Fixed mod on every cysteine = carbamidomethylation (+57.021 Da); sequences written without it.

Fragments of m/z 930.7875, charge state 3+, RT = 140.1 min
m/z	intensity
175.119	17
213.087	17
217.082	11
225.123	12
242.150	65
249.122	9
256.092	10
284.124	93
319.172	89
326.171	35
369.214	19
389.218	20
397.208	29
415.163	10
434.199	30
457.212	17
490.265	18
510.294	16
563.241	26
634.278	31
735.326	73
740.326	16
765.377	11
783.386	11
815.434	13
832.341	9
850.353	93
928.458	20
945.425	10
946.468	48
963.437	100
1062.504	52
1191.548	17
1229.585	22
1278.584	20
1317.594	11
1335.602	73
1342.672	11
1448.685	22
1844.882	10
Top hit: IQFTPDLMPADILGSEVLDTAEDGSR (firm)
Calculated mass: 2789.3429 Da; Intensity explained: 95%; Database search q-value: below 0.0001; Protein's organism: Ruegeria pomeroyi; Measured neutral mass: 2789.341 Da; Residues the ladder does not order: I1-Q2, P5-L7, P9-D11, G24-S25
Fragment ions: {"y1": 175.119, "int. PD": 213.087, "int. SE": 217.082, "b2-NH3": 225.123, "b2": 242.150, "int. FT": 249.122, "int. PAD": 284.124, "y3": 319.172, "int. PDL": 326.171, "b3": 389.218, "int. PADI": 397.208, "int. MPAD": 415.163, "y4": 434.199, "int. PDLM": 457.212, "b4": 490.265, "int. PADIL": 510.294, "y5": 563.241, "y6": 634.278, "y7": 735.326, "b7": 815.434, "y8-H2O": 832.341, "y8": 850.353, "b8-H2O": 928.458, "y9-H2O": 945.425, "b8": 946.468, "y9": 963.437, "y10": 1062.504, "y11": 1191.548, "b11": 1229.585, "y12": 1278.584, "y13-H2O": 1317.594, "y13": 1335.602, "b12": 1342.672, "y14": 1448.685, "y18": 1844.882}

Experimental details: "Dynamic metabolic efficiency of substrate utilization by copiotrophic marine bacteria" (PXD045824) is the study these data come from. Organisms in this study: Alteromonas macleodii and Ruegeria pomeroyi DSS-3. Peptides were generated by digestion with trypsin. Spectrometer: Orbitrap Fusion.